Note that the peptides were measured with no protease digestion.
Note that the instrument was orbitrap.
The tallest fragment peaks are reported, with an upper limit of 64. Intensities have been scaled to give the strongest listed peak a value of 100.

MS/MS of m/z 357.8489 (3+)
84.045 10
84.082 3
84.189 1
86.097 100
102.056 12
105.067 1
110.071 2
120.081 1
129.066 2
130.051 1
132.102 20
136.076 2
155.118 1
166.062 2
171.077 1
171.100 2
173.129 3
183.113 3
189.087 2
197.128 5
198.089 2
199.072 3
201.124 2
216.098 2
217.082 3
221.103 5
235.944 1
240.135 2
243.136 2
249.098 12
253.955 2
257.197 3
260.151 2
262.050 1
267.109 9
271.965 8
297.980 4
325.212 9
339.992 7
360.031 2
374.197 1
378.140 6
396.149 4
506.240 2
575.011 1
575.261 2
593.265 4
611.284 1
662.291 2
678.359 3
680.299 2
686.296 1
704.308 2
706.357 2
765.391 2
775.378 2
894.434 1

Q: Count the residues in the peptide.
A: It has 9 residues.

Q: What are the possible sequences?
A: {"EHEKSLSEI": "98%"}

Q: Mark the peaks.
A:
84.045 imm. E-H2O
84.082 imm. K-NH3
86.097 imm. L/I
102.056 a1
110.071 imm. H
132.102 y1
173.129 int(SL-CO)
183.113 int(SL-H2O)
189.087 int(SE-CO)
199.072 int(SE-H2O)
201.124 int(SL)
217.082 int(SE)
243.136 y2-H2O
249.098 b2-H2O
267.109 b2
378.140 b3-H2O
396.149 b3
506.240 b4-H2O
593.265 b5-H2O
611.284 b5
706.357 b6-H2O

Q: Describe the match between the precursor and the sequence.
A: Theoretical m/z = 357.8487, thus error = +0.4 ppm.